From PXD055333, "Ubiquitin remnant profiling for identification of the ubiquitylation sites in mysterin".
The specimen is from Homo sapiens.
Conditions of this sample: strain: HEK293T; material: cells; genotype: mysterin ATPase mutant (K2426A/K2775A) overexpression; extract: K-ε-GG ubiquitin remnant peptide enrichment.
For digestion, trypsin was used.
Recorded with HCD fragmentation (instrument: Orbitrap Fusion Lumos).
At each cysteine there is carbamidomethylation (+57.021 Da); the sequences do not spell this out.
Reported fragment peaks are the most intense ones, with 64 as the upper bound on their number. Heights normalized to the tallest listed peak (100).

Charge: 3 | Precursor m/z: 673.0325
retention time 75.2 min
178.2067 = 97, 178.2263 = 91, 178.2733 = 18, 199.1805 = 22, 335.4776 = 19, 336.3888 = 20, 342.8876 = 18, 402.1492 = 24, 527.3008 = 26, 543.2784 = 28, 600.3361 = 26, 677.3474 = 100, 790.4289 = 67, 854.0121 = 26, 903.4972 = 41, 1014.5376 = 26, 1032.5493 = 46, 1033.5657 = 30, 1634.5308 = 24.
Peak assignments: y_6 (677.3474), y_7 +I (790.4289), y_8 +L (903.4972), y_9 +E (1032.5493), b_5 (543.2784), y_9-H2O (1014.5376)
Call: KDDALSLK[GG]ELITEAQTK
Est. probability: 85%
Mods: a diglycine remnant of ubiquitin on K8; Cleavages seen: 5 of 16; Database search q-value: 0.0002; From protein: Nucleolar MIF4G domain-containing protein 1 (NOM1, Q5C9Z4); Organism: Homo sapiens; Measured neutral mass: 2016.076 Da; Order not fixed by the main ion series: K1-L5, S6-K8, T12-K17